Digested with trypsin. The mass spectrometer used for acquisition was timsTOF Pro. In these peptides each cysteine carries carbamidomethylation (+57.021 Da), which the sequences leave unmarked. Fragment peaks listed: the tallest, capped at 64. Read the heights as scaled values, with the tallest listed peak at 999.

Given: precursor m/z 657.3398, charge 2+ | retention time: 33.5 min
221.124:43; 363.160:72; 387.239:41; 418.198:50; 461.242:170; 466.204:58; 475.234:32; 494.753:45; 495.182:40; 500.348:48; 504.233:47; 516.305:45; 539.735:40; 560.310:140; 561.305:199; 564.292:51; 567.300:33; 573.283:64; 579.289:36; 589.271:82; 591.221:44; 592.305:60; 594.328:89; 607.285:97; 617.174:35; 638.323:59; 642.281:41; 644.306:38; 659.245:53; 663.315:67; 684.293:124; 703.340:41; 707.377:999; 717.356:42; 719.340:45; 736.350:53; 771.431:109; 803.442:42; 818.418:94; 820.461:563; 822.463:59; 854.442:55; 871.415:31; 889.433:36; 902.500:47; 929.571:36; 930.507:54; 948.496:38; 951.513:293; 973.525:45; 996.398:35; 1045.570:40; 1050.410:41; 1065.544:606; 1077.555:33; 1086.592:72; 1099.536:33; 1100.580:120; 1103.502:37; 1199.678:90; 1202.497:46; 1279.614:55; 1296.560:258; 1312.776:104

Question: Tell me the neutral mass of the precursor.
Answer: 1312.665 Da = 2 × (m/z − 1.00728).

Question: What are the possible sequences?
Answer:
  TFNMLFVNTAR	very likely

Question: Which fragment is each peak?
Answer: a2 (221.124) | b3 (363.160) | y4 (461.242) | y5 (560.310) | a5 (579.289) | b5-H2O (589.271) | b5 (607.285) | y6 (707.377) | y7 (820.461) | y9 (1065.544)

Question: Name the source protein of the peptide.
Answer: Multidrug resistance-associated protein 1 (PDIGIT_LOCUS6457, A0A9W4UDL6), residues 1080 to 1090.

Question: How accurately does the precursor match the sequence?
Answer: Using the theoretical m/z of 657.3372, one obtains an error of +4.0 ppm.